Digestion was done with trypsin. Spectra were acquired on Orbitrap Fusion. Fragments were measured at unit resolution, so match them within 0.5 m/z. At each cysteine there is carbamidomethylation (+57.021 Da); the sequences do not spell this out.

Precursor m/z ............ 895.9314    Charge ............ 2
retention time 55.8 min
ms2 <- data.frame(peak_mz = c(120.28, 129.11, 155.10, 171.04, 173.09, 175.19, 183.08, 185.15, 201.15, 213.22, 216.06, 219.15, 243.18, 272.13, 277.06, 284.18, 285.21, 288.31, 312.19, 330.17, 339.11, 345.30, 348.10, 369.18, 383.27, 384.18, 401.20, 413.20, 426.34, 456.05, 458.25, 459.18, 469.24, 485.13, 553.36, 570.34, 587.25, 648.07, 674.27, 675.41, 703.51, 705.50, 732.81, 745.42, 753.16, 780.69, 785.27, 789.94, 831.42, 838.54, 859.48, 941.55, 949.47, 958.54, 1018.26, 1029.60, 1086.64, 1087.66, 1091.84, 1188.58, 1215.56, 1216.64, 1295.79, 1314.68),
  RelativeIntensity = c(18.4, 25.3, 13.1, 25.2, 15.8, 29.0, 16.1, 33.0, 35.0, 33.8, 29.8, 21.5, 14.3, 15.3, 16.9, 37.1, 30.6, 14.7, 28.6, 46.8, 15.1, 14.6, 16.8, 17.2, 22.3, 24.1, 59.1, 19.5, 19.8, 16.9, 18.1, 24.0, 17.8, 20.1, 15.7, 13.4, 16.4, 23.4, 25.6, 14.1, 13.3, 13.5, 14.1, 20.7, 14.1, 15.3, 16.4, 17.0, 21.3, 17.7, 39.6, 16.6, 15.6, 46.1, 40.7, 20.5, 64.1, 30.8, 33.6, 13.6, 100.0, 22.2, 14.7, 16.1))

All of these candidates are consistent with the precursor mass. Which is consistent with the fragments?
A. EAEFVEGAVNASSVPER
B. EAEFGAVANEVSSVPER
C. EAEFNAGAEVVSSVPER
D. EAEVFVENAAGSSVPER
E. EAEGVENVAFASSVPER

Answer: A (EAEFVEGAVNASSVPER).

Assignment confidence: 99%
Peak assignments: 173.09 [a2+], 175.19 [y1+], 183.08 [b2-H2O+], 201.15 [b2+], 312.19 [b3-H2O+], 330.17 [b3+], 383.27 [y3-H2O+], 401.20 [y3+], 459.18 [b4-H2O+], 570.34 [y5-NH3+], 587.25 [y5+], 674.27 [y6+], 675.41 [y6+ isotope], 705.50 [b6+], 745.42 [y7+], 831.42 [y16++], 859.48 [y8+], 941.55 [y9-NH3+], 958.54 [y9+], 1029.60 [y10+], 1086.64 [y11+], 1087.66 [y11+ isotope], 1215.56 [y12+], 1216.64 [y12+ isotope], 1314.68 [y13+]